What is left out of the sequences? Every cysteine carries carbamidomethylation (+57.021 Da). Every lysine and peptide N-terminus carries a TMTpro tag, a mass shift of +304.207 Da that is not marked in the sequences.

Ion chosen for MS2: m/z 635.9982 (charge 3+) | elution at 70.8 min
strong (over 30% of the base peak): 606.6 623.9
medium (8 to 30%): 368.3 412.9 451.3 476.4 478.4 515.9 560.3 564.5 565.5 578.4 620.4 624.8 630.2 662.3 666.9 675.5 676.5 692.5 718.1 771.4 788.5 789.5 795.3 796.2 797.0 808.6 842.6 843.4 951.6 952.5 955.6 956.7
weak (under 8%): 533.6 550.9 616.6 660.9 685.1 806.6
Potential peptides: {"YDSTAIYLDTHFR": 0.99}
Modifications: only the fixed ones
Molecular formula: C81[13C]7H129N19[15N]2O26
Explained intensity: 29%
From protein: NFX1-type zinc finger-containing protein 1 (ZNFX1, Q9P2E3)
Organism: Homo sapiens
Marked peaks: {"y7++": 476.4, "b6++": 478.4, "b7-H2O++": 550.9, "y4+ or b7++": 560.3, "b8++": 616.6, "parent-H2O+++": 630.2, "y11++": 662.3, "y5+": 675.5, "y6+": 788.5, "b5+": 842.6, "b5+ M+1": 843.4, "y7+": 951.6, "y7+ M+1": 952.5, "b6+": 955.6, "b6+ M+1": 956.7}

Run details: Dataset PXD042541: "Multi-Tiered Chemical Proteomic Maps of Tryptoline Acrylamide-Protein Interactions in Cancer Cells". The biological material was derived from Homo sapiens. The protease here was trypsin. The peptide ions were fragmented by CID. The fragment scans are low resolution (about ±0.5 m/z).